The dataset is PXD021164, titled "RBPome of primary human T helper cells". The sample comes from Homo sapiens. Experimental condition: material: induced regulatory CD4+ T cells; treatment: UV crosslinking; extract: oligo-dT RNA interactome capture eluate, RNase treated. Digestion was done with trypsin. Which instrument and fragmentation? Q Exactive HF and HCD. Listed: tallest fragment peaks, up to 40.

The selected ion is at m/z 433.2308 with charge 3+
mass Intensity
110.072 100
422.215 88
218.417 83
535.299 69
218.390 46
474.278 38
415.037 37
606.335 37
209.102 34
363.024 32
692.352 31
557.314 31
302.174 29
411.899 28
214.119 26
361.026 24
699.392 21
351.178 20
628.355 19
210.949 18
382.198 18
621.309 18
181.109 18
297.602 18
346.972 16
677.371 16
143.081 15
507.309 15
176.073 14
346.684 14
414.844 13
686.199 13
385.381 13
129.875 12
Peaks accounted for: H immonium at 110.072, internal-AA at 143.081, a2 at 181.109, b2 at 209.102, internal-AAA at 214.119, y6(2+) at 346.684, b4 at 351.178, y7(2+) at 382.198, parent-64(3+) at 411.899, b5 at 422.215, y4 at 474.278, b6 at 535.299, y5-64 at 557.314, b7 at 606.335, y5 at 621.309, y6-64 at 628.355, b8 at 677.371, y6 at 692.352, y7-64 at 699.392
Proposed peptides:
  HAAAALAAM(ox)NGRK	99%
Molecular formula: C53H92N20O16S | Calculated monoisotopic mass: 1296.6721 Da | Precursor error: -1.2 ppm | Intensity explained: 63% | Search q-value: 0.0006 | From protein: Cytotoxic granule associated RNA binding protein TIA1 (TIA1, P31483) | Order not fixed by the main ion series: H1-A2, N10-K13